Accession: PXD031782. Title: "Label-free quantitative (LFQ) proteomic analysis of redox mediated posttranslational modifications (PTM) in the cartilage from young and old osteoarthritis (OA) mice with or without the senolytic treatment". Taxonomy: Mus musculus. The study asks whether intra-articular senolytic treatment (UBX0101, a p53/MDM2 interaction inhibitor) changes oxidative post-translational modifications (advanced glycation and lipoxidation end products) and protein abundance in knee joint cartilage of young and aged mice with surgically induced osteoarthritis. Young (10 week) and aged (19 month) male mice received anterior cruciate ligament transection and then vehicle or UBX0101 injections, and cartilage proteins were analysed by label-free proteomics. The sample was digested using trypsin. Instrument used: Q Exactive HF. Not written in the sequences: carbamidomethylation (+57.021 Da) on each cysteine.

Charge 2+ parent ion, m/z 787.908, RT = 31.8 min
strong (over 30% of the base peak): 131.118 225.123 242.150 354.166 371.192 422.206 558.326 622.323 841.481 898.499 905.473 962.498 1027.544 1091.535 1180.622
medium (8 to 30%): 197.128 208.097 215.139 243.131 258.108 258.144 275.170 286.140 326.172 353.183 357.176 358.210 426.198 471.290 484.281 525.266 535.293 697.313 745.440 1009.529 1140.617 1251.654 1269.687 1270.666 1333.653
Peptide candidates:
1. LQELEGPSVSIM[Oxidation]QK - 0.99
Calculated mass: 1573.8022 Da | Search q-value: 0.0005 | Taxon: Mus musculus | Measured neutral mass: 1573.801 Da | Residues whose order the peaks leave open: L1-Q2, P7-V9, Q13-K14
Annotated peaks:
225.123	b2-NH3
242.150	b2
258.108	internal QE
258.144	y2-NH3
275.170	y2
353.183	b3-H2O
354.166	b3-NH3
358.210	y3-CH4SO
371.192	b3
422.206	y3
471.290	y4-CH4SO
484.281	b4
535.293	y4
558.326	y5-CH4SO
622.323	y5
841.481	y8-CH4SO
898.499	y9-CH4SO
905.473	y8
962.498	y9
1027.544	y10-CH4SO
1091.535	y10
1333.653	y12